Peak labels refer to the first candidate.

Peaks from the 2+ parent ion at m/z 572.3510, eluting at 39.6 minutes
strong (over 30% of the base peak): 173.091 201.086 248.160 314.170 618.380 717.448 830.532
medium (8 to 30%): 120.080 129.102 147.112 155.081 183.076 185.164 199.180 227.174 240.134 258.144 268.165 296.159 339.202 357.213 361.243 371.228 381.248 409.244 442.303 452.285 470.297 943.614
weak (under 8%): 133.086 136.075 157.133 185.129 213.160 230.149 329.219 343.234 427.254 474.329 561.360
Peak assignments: y1 (147.11); y2 (248.16); y3 (361.24); y4 (474.33); y5 (561.36); y6 (618.38); y7 (717.45); y8 (830.53); y9 (943.61); b2 (201.09); b3 (314.17); b4 (427.25); y1-H2O (129.10); y2-H2O (230.15); y3-H2O (343.23); b2-H2O (183.08); b3-H2O (296.16); b4-H2O (409.24); a2 (173.09); internal AI-CO (157.13); internal AI (185.13); internal IV-CO (185.16); internal II-CO (199.18); internal IV (213.16); internal II (227.17); internal GSI-H2O (240.13); internal GSI (258.14); internal IVGS (357.21); internal GSII (371.23)
Leading candidate: EAIIVGSIITK (prob. 0.99)
Calculated monoisotopic mass: 1142.6911 Da
Bond coverage: 9 of 10
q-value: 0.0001
Source protein: Bystin (BYSL, Q13895)
Protein's organism: Homo sapiens
Observed mass: 1142.687 Da

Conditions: Sample source (organism): Homo sapiens. Experimental condition: strain: A549; material: cell lysate immunoprecipitate; genotype: FGFR3 overexpression; extract: anti-FLAG immunoprecipitation. Proteins were digested with trypsin. Note that the data were acquired on Orbitrap Exploris 480 with HCD fragmentation.